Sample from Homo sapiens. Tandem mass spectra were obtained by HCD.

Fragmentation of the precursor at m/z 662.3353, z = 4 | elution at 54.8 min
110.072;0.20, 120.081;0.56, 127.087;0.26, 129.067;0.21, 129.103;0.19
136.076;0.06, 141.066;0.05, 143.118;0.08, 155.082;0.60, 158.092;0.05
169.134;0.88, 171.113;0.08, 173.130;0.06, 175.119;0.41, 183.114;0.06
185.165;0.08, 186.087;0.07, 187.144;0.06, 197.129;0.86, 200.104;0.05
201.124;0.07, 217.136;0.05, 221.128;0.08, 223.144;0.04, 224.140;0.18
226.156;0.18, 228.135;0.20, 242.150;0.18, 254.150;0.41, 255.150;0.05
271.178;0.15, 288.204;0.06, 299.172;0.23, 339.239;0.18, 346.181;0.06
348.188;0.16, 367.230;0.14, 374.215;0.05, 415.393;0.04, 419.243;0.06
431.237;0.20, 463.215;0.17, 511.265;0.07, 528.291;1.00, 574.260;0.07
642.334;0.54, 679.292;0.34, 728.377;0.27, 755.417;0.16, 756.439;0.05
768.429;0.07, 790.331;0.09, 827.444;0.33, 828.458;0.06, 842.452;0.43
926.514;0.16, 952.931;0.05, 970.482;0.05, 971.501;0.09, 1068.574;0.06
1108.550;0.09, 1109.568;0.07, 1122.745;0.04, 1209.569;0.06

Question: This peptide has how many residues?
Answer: Its length is 25 residues.

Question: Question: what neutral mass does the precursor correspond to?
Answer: It comes to 2645.312 Da, via (m/z − 1.00728) × 4.

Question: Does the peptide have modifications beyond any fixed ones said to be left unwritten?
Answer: The answer is no.

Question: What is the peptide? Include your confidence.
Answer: GALGPVLTTFDHTLDHESLNPGAQR
ID confidence: confident, 99%

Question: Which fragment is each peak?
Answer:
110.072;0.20 [Imm-H], 120.081;0.56 [Imm-F], 127.087;0.26 [unassigned], 129.067;0.21 [b2], 129.103;0.19 [unassigned]
136.076;0.06 [unassigned], 141.066;0.05 [unassigned], 143.118;0.08 [unassigned], 155.082;0.60 [unassigned], 158.092;0.05 [y1-NH3]
169.134;0.88 [unassigned], 171.113;0.08 [unassigned], 173.130;0.06 [unassigned], 175.119;0.41 [y1], 183.114;0.06 [unassigned]
185.165;0.08 [unassigned], 186.087;0.07 [unassigned], 187.144;0.06 [unassigned], 197.129;0.86 [unassigned], 200.104;0.05 [unassigned]
201.124;0.07 [unassigned], 217.136;0.05 [unassigned], 221.128;0.08 [unassigned], 223.144;0.04 [unassigned], 224.140;0.18 [b3-H2O]
226.156;0.18 [unassigned], 228.135;0.20 [unassigned], 242.150;0.18 [b3], 254.150;0.41 [internal GPV], 255.150;0.05 [unassigned]
271.178;0.15 [a4], 288.204;0.06 [unassigned], 299.172;0.23 [b4], 339.239;0.18 [unassigned], 346.181;0.06 [unassigned]
348.188;0.16 [unassigned], 367.230;0.14 [unassigned], 374.215;0.05 [y3], 415.393;0.04 [unassigned], 419.243;0.06 [unassigned]
431.237;0.20 [y4], 463.215;0.17 [unassigned], 511.265;0.07 [y5-NH3], 528.291;1.00 [y5], 574.260;0.07 [unassigned]
642.334;0.54 [y6], 679.292;0.34 [unassigned], 728.377;0.27 [unassigned], 755.417;0.16 [y7], 756.439;0.05 [unassigned]
768.429;0.07 [unassigned], 790.331;0.09 [unassigned], 827.444;0.33 [unassigned], 828.458;0.06 [unassigned], 842.452;0.43 [y8]
926.514;0.16 [unassigned], 952.931;0.05 [unassigned], 970.482;0.05 [unassigned], 971.501;0.09 [y9], 1068.574;0.06 [unassigned]
1108.550;0.09 [y10], 1109.568;0.07 [unassigned], 1122.745;0.04 [unassigned], 1209.569;0.06 [unassigned]